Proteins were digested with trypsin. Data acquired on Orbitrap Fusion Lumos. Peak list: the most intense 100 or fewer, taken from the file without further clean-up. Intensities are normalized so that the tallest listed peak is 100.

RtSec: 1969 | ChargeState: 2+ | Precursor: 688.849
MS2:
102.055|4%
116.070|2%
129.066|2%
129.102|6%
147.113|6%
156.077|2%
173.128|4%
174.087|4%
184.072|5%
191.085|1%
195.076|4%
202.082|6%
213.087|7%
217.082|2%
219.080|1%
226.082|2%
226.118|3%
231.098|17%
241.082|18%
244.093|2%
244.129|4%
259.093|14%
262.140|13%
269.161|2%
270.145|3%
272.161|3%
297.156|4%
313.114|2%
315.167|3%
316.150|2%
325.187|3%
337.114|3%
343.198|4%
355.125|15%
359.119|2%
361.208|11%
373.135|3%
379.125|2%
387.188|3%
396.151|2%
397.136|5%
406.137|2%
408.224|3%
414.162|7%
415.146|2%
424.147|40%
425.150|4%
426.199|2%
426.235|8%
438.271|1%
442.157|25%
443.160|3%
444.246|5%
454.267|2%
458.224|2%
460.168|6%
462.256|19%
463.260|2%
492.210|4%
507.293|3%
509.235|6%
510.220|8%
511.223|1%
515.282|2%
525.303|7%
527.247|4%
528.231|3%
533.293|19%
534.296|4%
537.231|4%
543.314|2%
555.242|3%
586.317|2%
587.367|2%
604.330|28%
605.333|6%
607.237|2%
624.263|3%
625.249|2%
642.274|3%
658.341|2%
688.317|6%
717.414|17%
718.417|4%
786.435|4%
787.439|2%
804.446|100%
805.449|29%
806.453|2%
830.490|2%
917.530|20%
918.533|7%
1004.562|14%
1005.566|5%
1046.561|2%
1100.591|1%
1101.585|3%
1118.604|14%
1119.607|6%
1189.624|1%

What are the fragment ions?
147.113 y1 +K, 262.140 y2 +D, 361.208 y3 +V, 462.256 y4 +T, 533.293 y5 +A, 604.330 y6 +A, 717.414 y7 +L, 804.446 y8 +S, 917.530 y9 +I, 1004.562 y10 +S, 1118.604 y11 +N, 259.093 b2 +EE, 373.135 b3 +N, 460.168 b4 +S, 129.102 y1-H2O, 244.129 y2-H2O, 343.198 y3-H2O, 444.246 y4-H2O, 515.282 y5-H2O, 586.317 y6-H2O, 786.435 y8-H2O, 1100.591 y11-H2O, 1101.585 y11-NH3, 241.082 b2-H2O, 355.125 b3-H2O, 442.157 b4-H2O, 555.242 b5-H2O, 642.274 b6-H2O, 102.055 a1, 231.098 a2, 174.087 int. NS-CO, 184.072 int. NS-H2O, 202.082 int. NS, 226.082 int. EN-H2O, 244.093 int. EN, 272.161 int. SLA, 297.156 int. NSI-H2O, 315.167 int. NSI, 316.150 int. TVD, 387.188 int. ATVD, 443.160 b4-H2O iso1, 463.260 y4 iso1, 534.296 y5 iso1, 605.333 y6 iso1, 718.417 y7 iso1, 787.439 y8-H2O iso1, 805.449 y8 iso1, 806.453 y8 iso2, 918.533 y9 iso1, 1005.566 y10 iso1, 1119.607 y11 iso1

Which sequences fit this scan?
#1 EENSISLAATVDK - firm, 99%